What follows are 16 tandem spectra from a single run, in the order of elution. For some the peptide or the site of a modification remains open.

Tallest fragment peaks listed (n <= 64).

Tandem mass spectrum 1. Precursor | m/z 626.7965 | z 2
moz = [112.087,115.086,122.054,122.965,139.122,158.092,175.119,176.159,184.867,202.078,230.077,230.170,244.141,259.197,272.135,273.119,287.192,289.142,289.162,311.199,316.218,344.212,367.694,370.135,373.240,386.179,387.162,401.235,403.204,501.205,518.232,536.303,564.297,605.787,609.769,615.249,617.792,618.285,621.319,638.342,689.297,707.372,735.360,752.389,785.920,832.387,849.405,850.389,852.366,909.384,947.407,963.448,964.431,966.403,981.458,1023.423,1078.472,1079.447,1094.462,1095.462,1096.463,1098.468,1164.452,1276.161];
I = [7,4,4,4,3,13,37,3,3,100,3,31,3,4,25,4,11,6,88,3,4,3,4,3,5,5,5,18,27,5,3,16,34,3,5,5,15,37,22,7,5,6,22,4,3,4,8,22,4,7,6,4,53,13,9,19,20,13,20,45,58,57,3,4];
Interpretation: [+229.1629]-GGGYGNNN[+0.9840]NR
Confidence: probable, 90%
Other possibilities: [+229.1629]-GGGYGNN[+0.9840]NNR - unlikely, 5%
The doubt is over which residue is modified.
Calculated mass: 1251.5795 Da | Intensity explained: 54%
Identified fragments (top candidate): y1 (175.119); y2 (289.162); y4 (518.232); y6 (689.297); y7 (852.366); y8 (909.384); y9 (966.403); b1 (287.192); b2 (344.212); b3 (401.235); b4 (564.297); b5 (621.319); b6 (735.360); b7 (849.405); b8 (964.431); b9 (1078.472); y1-17 (158.092); y2-17 (272.135); y3-18 (386.179); y3-17 (387.162); y4-17 (501.205); y5-17 (615.249); b8-17 (947.407); a1 (259.197); a2 (316.218); a3 (373.240); a4 (536.303); a6 (707.372); precursor-18^2 (617.792); precursor-17^2 (618.285); int. NN[+0.9840] (230.077); immonium R-17 (112.087); tag ion (230.170)

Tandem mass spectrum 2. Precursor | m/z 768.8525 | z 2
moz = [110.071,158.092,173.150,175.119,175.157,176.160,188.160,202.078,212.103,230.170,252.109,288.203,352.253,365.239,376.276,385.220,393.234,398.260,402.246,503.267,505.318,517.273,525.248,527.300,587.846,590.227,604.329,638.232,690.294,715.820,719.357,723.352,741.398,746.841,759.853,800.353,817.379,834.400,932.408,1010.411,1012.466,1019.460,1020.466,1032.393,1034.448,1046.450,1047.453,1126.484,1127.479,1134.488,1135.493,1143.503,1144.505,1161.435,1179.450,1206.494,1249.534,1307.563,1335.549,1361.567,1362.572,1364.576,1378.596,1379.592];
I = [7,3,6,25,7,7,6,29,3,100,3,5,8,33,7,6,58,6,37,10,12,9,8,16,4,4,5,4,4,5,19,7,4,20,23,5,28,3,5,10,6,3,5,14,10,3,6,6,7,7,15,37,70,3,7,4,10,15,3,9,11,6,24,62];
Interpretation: none found

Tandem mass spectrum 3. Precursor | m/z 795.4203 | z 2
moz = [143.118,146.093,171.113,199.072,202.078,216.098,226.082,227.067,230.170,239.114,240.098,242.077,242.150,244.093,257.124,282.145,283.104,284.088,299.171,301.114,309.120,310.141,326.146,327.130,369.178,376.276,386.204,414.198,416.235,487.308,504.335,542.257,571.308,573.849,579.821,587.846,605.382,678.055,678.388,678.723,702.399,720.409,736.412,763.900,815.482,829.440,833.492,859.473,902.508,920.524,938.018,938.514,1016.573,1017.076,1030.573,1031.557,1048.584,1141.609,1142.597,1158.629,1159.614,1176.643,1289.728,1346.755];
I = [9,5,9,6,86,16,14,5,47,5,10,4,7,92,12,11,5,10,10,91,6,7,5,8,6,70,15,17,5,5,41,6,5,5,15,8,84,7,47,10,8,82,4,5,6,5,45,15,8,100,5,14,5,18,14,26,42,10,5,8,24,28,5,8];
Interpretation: NEGLQQSLDTQK[+229.1629]
Confidence: confident, 99%
Other possibilities: none in contention
Calculated mass: 1588.8260 Da | Intensity explained: 75%
Identified fragments: y1 (376.276); y2 (504.335); y3 (605.382); y4 (720.409); y5 (833.492); y6 (920.524); y7 (1048.584); y8 (1176.643); y9 (1289.728); y10 (1346.755); b2 (244.093); b3 (301.114); b4 (414.198); b5 (542.257); y2-17 (487.308); y4-18 (702.399); y5-18 (815.482); y6-18 (902.508); y7-18 (1030.573); y7-17 (1031.557); y8-18 (1158.629); y8-17 (1159.614); y8-18^2 (579.821); b2-18 (226.082); b2-17 (227.067); b3-18 (283.104); b3-17 (284.088); a2 (216.098); a4 (386.204); int. GL-28 (143.118); int. GL (171.113); int. LQ (242.150); int. QQ (257.124); int. GLQ (299.171); tag ion (230.170)

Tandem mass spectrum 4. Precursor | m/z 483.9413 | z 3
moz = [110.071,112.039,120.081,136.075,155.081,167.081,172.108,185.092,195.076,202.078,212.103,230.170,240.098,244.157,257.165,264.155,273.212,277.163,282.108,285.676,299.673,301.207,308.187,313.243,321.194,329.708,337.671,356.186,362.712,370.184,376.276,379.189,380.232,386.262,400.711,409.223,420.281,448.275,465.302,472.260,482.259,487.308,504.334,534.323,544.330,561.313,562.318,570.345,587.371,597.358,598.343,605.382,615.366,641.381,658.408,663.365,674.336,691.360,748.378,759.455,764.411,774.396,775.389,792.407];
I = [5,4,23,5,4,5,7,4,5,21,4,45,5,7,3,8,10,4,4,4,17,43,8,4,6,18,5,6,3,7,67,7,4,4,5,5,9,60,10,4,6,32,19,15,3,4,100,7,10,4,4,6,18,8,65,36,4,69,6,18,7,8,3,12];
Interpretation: [+229.1629]-AFNETAT[-18.0106]QK[+229.1629]
Confidence: probable, 85%
Other possibilities: none in contention
Calculated mass: 1448.8029 Da | Intensity explained: 77%
Identified fragments: y1 (376.276); y2 (504.334); y3 (587.371); y4 (658.408); y4^2 (329.708); y5 (759.455); y5^2 (380.232); b1 (301.207); b2 (448.275); b3 (562.318); b4 (691.360); b5 (792.407); y2-17 (487.308); y2-17^2 (244.157); y3-17 (570.345); y3-17^2 (285.676); y4-17 (641.381); y4-17^2 (321.194); b4-17 (674.336); b5-18 (774.396); b5-17 (775.389); a1 (273.212); a2 (420.281); a3 (534.323); a4 (663.365); a5 (764.411); int. AT[-18.0106] (155.081); int. T[-18.0106]Q (212.103); immonium F (120.081); tag ion (230.170)

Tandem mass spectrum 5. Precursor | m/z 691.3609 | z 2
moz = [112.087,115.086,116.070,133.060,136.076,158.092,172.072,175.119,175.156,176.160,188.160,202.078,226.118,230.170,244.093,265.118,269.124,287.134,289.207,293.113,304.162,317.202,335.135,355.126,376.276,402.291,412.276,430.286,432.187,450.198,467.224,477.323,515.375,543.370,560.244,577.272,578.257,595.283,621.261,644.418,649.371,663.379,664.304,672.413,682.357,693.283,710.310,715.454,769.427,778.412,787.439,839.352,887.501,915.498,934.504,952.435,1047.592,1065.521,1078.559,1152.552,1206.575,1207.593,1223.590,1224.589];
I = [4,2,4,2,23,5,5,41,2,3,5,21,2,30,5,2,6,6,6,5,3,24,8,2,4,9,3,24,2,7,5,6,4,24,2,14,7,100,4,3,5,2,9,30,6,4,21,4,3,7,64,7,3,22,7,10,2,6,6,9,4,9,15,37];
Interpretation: [+229.1629]-SIIEN[+0.9840]QYER
Confidence: confident, 99%
Other possibilities: none in contention
Calculated mass: 1380.7088 Da | Intensity explained: 75%
Identified fragments: y1 (175.119); y2 (304.162); y3 (467.224); y4 (595.283); y5 (710.310); y6 (839.352); y7 (952.435); y8 (1065.521); b1 (317.202); b2 (430.286); b3 (543.370); b4 (672.413); b5 (787.439); b6 (915.498); b7 (1078.559); b8 (1207.593); y1-17 (158.092); y2-17 (287.134); y3-17 (450.198); y4-18 (577.272); y4-17 (578.257); y5-17 (693.283); b2-18 (412.276); b5-18 (769.427); a1 (289.207); a2 (402.291); a3 (515.375); a4 (644.418); a6 (887.501); precursor-18^2 (682.357); int. N[+0.9840]Q (244.093); int. YE-28 (265.118); int. YE (293.113); immonium R-17 (112.087); immonium Y (136.076); tag ion (230.170)

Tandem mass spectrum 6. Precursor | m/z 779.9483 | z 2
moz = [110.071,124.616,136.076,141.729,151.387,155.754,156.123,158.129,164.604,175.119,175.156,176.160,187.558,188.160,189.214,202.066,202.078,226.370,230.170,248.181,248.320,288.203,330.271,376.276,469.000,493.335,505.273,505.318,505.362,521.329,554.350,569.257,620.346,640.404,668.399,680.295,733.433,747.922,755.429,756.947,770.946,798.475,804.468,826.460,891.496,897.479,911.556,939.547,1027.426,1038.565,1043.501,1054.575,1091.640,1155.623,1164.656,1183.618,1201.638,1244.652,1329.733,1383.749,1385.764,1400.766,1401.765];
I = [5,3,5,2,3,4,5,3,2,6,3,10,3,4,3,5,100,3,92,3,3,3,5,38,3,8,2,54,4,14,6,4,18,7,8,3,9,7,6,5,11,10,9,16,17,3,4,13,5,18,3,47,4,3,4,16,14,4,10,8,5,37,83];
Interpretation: K[+229.1629]YFSAIDEK[+229.1629]
Confidence: likely, 80%
Other possibilities: [+229.1629]-KYFSAIDEK[+229.1629] - unlikely, 15%
The doubt is over which residue is modified.
Identified fragments (top candidate): y1 (376.276); y2 (505.318); y3 (620.346); y4 (733.433); y5 (804.468); y6 (891.496); y7 (1038.565); y8 (1201.638); b2 (521.329); b3 (668.399); b4 (755.429); b5 (826.460); b6 (939.547); b7 (1054.575); b8 (1183.618); a1 (330.271); a2 (493.335); a3 (640.404); a5 (798.475); a6 (911.556); a8 (1155.623); precursor-18^2 (770.946); immonium Y (136.076); tag ion (230.170)

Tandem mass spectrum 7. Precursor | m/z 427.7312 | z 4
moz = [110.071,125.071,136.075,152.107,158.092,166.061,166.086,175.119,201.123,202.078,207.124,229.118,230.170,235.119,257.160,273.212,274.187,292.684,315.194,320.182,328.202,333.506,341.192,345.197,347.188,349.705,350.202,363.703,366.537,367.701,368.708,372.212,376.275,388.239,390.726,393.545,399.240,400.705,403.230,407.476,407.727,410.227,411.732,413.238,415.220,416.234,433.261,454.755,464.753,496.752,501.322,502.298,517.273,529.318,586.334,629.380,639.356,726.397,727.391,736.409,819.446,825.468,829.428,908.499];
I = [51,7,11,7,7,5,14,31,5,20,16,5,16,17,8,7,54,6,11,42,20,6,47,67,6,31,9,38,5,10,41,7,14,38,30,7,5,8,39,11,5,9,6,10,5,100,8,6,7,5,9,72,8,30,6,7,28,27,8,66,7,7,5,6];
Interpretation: [+229.1629]-DALT[-18.0106]NVM[+15.9949]PHVEVR
Confidence: probable, 85%
Other possibilities: none in contention
Calculated mass: 1706.8977 Da | Intensity explained: 65%
Identified fragments: y1 (175.119); y2 (274.187); y3 (403.230); y4 (502.298); y5 (639.356); y5^2 (320.182); y6 (736.409); y6^2 (368.708); b1 (345.197); b2 (416.234); b3 (529.318); b5 (726.397); b6 (825.468); y1-17 (158.092); y2-17 (257.160); y7-64 (819.446); b7-64 (908.499); a2 (388.239); a3 (501.322); precursor-64^4 (411.732); int. VE-28 (201.123); int. PH-28 (207.124); int. VE (229.118); int. PH (235.119); immonium H (110.071); tag ion (230.170)

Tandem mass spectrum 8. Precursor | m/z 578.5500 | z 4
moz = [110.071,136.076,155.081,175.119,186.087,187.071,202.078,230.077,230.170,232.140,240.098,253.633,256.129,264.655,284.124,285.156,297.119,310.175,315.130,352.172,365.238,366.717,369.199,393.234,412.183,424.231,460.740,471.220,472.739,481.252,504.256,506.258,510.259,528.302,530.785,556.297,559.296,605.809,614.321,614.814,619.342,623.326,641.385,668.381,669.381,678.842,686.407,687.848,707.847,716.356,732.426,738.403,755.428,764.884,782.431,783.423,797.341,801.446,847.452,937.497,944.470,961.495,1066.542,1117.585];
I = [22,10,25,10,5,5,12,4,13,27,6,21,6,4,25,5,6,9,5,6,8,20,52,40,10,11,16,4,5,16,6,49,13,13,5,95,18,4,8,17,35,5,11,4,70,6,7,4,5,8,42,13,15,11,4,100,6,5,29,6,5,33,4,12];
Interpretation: [+229.1629]-YYLNPGEQGVNN[+0.9840]LLHHGR
Confidence: confident, 99%
Other possibilities: none in contention
Calculated mass: 2310.1708 Da | Intensity explained: 90%
Identified fragments: y1 (175.119); y2 (232.140); y3 (369.199); y4 (506.258); y4^2 (253.633); y5 (619.342); y5^2 (310.175); y6 (732.426); y6^2 (366.717); y7 (847.452); y7^2 (424.231); y8 (961.495); y8^2 (481.252); y9^2 (530.785); y10 (1117.585); y10^2 (559.296); y11^2 (623.326); y12^2 (687.848); y13^2 (716.356); y14^2 (764.884); y14^3 (510.259); b1 (393.234); b2 (556.297); b3 (669.381); b4 (783.423); b6 (937.497); b7 (1066.542); y3-17 (352.172); y8-17 (944.470); y8-17^2 (472.739); y11-17^2 (614.814); y12-18^2 (678.842); y13-17^2 (707.847); a1 (365.238); a2 (528.302); a3 (641.385); a4 (755.428); int. PG (155.081); int. QG (186.087); int. GE (187.071); int. NN[+0.9840] (230.077); int. PGE (284.124); int. QGV (285.156); int. GEQ-18 (297.119); int. GEQ (315.130); int. PGEQ (412.183); immonium H (110.071); immonium Y (136.076); tag ion (230.170)

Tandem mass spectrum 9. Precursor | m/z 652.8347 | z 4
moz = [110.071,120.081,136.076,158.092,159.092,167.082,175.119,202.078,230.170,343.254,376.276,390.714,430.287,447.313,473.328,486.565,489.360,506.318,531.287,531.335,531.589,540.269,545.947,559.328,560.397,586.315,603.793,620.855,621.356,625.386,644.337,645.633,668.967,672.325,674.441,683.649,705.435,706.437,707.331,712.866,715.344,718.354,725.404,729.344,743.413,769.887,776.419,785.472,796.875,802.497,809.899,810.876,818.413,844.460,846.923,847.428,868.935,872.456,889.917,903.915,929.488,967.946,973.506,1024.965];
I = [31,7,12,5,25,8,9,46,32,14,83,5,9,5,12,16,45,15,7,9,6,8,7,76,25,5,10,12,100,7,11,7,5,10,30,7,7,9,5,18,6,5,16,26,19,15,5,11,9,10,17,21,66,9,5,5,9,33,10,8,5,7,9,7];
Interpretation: none found

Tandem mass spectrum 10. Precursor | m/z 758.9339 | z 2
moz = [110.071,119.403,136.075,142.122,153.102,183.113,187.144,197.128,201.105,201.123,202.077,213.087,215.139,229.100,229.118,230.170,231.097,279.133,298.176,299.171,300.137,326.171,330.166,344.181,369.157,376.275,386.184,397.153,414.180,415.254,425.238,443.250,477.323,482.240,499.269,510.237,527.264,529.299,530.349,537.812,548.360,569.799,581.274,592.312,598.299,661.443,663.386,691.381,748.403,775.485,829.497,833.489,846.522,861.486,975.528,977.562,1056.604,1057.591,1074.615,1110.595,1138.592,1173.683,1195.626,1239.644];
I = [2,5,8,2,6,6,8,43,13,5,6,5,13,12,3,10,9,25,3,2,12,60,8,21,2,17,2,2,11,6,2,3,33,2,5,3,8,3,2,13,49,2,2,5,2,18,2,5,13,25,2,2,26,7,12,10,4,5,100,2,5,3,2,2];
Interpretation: ITEVPMANLATK[+229.1629]
Confidence: confident, 99%
Other possibilities: none in contention
Calculated mass: 1515.8534 Da | Intensity explained: 80%
Identified fragments: y1 (376.275); y2 (477.323); y3 (548.360); y4 (661.443); y5 (775.485); y6 (846.522); y7 (977.562); y8 (1074.615); y8^2 (537.812); y9 (1173.683); b2 (215.139); b3 (344.181); b4 (443.250); y3-18 (530.349); y6-17 (829.497); y6-17^2 (415.254); y8-18 (1056.604); y8-17 (1057.591); y8-17^2 (529.299); b2-18 (197.128); b3-18 (326.171); b4-18 (425.238); a2 (187.144); int. PM-28 (201.105); int. EV-28 (201.123); int. TE-18 (213.087); int. PM (229.100); int. EV (229.118); int. TE (231.097); int. ANL (299.171); int. PMA (300.137); int. TEV (330.166); int. PMAN (414.180); int. PMANL (527.264); int. PMANLA (598.299); tag ion (230.170)

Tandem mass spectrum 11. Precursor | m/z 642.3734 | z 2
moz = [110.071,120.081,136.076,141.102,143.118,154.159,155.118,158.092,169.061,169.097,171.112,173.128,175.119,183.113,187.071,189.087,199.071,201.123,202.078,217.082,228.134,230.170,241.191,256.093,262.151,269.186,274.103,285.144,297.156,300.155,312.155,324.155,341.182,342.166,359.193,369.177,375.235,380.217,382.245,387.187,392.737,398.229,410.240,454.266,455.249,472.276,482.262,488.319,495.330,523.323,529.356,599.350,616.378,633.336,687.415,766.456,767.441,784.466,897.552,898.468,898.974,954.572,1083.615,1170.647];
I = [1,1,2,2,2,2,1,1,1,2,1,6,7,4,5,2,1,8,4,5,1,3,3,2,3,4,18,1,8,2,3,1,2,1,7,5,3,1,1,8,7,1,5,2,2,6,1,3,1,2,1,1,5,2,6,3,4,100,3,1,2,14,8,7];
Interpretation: LSEGLPAQLLSR
Confidence: probable, 90%
Other possibilities: none in contention
Calculated mass: 1282.7245 Da | Intensity explained: 85%
Identified fragments: y1 (175.119); y2 (262.151); y3 (375.235); y4 (488.319); y5 (616.378); y6 (687.415); y7 (784.466); y7^2 (392.737); y8 (897.552); y9 (954.572); y10 (1083.615); y11 (1170.647); b2 (201.123); b4 (387.187); y1-17 (158.092); y5-17 (599.350); y7-18 (766.456); y7-17 (767.441); b2-18 (183.113); b3-18 (312.155); b4-18 (369.177); b5-18 (482.262); a2 (173.128); a4 (359.193); int. PA-28 (141.102); int. GL-28 (143.118); int. EG-18 (169.061); int. PA (169.097); int. GL (171.112); int. EG (187.071); int. SE-28 (189.087); int. SE-18 (199.071); int. SE (217.082); int. SEG-18 (256.093); int. SEG (274.103); int. PAQ (297.156); int. EGL (300.155); int. LPAQ (410.240); int. PAQLL (523.323)

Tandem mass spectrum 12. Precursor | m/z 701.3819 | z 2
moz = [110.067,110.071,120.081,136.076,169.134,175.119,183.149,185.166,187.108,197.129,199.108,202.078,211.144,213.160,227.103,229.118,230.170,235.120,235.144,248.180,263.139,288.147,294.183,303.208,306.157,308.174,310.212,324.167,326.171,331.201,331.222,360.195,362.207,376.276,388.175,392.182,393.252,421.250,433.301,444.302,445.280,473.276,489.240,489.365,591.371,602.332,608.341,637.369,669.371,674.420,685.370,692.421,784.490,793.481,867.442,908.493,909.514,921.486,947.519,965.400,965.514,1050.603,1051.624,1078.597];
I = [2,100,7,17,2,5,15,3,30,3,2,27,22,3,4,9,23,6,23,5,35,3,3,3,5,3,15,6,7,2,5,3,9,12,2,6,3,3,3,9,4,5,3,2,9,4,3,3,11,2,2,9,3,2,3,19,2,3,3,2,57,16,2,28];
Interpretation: [+229.1629]-TIFTTDGIHPA
Confidence: confident, 99%
Other possibilities: none in contention
Calculated mass: 1400.7503 Da | Intensity explained: 53%
Identified fragments: y2 (187.108); y3 (324.167); b1 (331.222); b2 (444.302); b3 (591.371); b4 (692.421); b6 (908.493); b7 (965.514); b8 (1078.597); y3-18 (306.157); a8 (1050.603); int. HP (235.120); int. GIH (308.174); int. IFT (362.207); immonium H (110.071); immonium F (120.081); tag ion (230.170)

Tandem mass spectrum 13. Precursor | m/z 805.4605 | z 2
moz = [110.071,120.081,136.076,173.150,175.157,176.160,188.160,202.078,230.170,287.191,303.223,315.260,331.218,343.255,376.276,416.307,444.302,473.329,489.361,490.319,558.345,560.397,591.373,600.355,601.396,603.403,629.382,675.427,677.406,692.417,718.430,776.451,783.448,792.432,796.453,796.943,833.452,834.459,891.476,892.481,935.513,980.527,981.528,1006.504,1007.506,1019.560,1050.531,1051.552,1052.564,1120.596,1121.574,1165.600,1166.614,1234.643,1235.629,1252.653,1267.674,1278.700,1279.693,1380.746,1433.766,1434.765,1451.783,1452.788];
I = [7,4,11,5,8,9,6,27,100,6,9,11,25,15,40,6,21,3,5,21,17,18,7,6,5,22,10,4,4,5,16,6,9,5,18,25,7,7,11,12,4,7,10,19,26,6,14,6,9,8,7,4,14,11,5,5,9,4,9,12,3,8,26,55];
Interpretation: [+229.1629]-TLNAFDDINK[+229.1629] isolated at M+1
Confidence: probable, 90%
Other possibilities: none in contention
Calculated mass: 1607.8925 Da | Intensity explained: 50%
Identified fragments: y1 (376.276); y2 (490.319); y3 (603.403); y4 (718.430); y5 (833.452); y6 (980.527); y8 (1165.600); y9 (1278.700); b1 (331.218); b2 (444.302); b3 (558.345); b4 (629.382); b5 (776.451); b6 (891.476); b7 (1006.504); a1 (303.223); a2 (416.307); immonium F (120.081); tag ion (230.170); y5 isotope (834.459); b6 isotope (892.481); y6 isotope (981.528); b7 isotope (1007.506); y9 isotope (1279.693)

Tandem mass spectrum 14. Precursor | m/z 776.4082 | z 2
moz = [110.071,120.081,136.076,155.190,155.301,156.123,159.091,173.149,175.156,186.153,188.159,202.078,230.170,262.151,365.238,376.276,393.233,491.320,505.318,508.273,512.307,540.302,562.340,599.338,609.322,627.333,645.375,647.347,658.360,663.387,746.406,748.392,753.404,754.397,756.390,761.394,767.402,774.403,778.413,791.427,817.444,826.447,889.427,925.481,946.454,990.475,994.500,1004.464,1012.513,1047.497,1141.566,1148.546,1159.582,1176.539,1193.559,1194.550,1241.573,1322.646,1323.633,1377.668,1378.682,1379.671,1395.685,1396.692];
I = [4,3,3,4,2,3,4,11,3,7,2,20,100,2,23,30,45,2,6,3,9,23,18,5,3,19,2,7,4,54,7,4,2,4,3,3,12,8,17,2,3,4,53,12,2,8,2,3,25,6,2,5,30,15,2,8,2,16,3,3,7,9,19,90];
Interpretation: [+229.1629]-YFSFDTGEK[+229.1629]
Confidence: confident, 99%
Other possibilities: none in contention
Calculated mass: 1550.8023 Da | Intensity explained: 68%
Identified fragments: y1 (376.276); y2 (505.318); y3 (562.340); y4 (663.387); y5 (778.413); y6 (925.481); y7 (1012.513); y8 (1159.582); b1 (393.233); b2 (540.302); b3 (627.333); b4 (774.403); b5 (889.427); b6 (990.475); b7 (1047.497); b8 (1176.539); y4-18 (645.375); y5-17 (761.394); y7-18 (994.500); y8-18 (1141.566); b3-18 (609.322); b4-18 (756.390); a1 (365.238); a2 (512.307); a3 (599.338); a4 (746.406); a8 (1148.546); precursor-18^2 (767.402); immonium F (120.081); immonium Y (136.076); tag ion (230.170)

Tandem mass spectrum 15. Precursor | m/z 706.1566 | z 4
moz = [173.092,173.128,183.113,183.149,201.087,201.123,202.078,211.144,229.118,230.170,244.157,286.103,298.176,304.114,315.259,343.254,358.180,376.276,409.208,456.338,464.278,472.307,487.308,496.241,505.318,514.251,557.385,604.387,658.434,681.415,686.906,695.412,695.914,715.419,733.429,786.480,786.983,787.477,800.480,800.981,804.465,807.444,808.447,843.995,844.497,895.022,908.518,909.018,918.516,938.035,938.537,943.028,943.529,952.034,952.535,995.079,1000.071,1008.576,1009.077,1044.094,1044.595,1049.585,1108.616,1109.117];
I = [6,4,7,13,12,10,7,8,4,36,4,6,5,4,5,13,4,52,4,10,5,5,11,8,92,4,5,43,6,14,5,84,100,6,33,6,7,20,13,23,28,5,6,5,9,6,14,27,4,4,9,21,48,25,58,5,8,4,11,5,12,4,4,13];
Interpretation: [+229.1629]-IITTEMNK[+229.1629]PISESIAEVEK[+229.1629] isolated at M+2
Confidence: confident, 99%
Other possibilities: none in contention
Calculated mass: 2818.5970 Da | Intensity explained: 90%
Identified fragments: y1 (376.276); y2 (505.318); y3 (604.387); y4 (733.429); y5 (804.465); b1 (343.254); b2 (456.338); b3 (557.385); b4 (658.434); b5 (787.477); b6 (918.516); b8^2 (695.412); b10^2 (800.480); b11^2 (843.995); b12^2 (908.518); b13^2 (952.034); b14^2 (1008.576); b15^2 (1044.094); b16^2 (1108.616); y2-18 (487.308); y2-18^2 (244.157); y4-18 (715.419); b13-18^2 (943.028); b13-17^2 (943.529); b14-17^2 (1000.071); a1 (315.259); int. AE-28 (173.092); int. IS-28 (173.128); int. IS-18 (183.113); int. PI-28 (183.149); int. AE (201.087); int. IS (201.123); int. PI (211.144); int. EV (229.118); int. SES-18 (286.103); int. PIS (298.176); int. SES (304.114); int. NK[+229.1629] (472.307); int. PISES (514.251); tag ion (230.170); b8^2 isotope (695.914); b10^2 isotope (800.981); b11^2 isotope (844.497); b12^2 isotope (909.018); b13^2 isotope (952.535); b14^2 isotope (1009.077); b15^2 isotope (1044.595); b16^2 isotope (1109.117)

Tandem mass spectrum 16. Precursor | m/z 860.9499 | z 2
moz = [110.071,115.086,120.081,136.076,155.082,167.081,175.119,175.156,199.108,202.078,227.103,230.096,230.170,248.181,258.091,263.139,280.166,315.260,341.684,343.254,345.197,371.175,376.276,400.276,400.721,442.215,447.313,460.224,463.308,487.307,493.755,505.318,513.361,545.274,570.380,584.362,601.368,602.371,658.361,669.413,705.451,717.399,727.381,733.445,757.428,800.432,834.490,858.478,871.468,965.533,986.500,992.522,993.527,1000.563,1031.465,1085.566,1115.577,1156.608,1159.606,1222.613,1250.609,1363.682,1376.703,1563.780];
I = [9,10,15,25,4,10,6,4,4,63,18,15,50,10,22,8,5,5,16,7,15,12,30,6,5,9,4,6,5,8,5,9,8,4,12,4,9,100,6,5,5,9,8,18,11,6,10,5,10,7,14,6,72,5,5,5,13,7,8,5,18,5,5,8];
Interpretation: [+229.1629]-N[+0.9840]DFNYFLNSK[+229.1629]
Confidence: likely, 75%
Other possibilities: none in contention
Identified fragments: y1 (376.276); y2 (463.308); y6 (1000.563); y9 (1376.703); b1 (345.197); b2 (460.224); b6 (1031.465); b2-18 (442.215); immonium F (120.081); immonium Y (136.076); tag ion (230.170)

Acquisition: Material from Chryseobacterium sp. P567 was analysed. Conditions of this sample: strain: WX1; material: cells; time: 24 h; medium: doxycycline degradation medium. Enzyme used for proteolysis: trypsin. The fragmentation method was HCD, and the measurements were made on Orbitrap Exploris 480.